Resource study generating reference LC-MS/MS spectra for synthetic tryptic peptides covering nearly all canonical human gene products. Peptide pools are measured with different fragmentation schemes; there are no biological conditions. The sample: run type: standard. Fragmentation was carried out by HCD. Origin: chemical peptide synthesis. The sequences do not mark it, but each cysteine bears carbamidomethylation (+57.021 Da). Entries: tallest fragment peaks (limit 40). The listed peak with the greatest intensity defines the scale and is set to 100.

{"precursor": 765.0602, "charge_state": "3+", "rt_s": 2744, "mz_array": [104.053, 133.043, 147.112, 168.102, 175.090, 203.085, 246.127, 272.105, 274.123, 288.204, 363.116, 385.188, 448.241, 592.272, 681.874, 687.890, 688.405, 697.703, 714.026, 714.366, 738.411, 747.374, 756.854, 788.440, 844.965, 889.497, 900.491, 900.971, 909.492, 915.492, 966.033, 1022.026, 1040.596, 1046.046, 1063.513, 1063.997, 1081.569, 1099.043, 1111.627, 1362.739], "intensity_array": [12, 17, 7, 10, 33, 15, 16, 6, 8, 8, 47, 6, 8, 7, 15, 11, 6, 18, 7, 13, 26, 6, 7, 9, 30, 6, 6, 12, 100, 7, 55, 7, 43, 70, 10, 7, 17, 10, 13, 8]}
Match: MACIENVLGGHAPSPLVVSVDK - 0.99
PTMs: only the fixed ones
Calculated monoisotopic mass: 2292.1606 Da
Cleavages seen: 11 of 21
Precursor neutral mass: 2292.159 Da
Stretches of unproven order: N6-V7, G9-H11, P13-V18, S19-D21
Peak labels: imm. M (104.053), imm. C(cam) (133.043), y1 (147.112), a2 (175.090), b2 (203.085), internal CI-CO (246.127), internal CI (274.123), b3 (363.116), y4 (448.241), y14²⁺ (681.874), y20³⁺ (697.703), y15²⁺ (738.411), y17²⁺ (844.965), y18-H2O²⁺ (900.491), y18-NH3²⁺ (900.971), y18²⁺ (909.492), y19²⁺ (966.033), y10 (1040.596), y20²⁺ (1046.046), y21²⁺ (1081.569), y11 (1111.627), y14 (1362.739)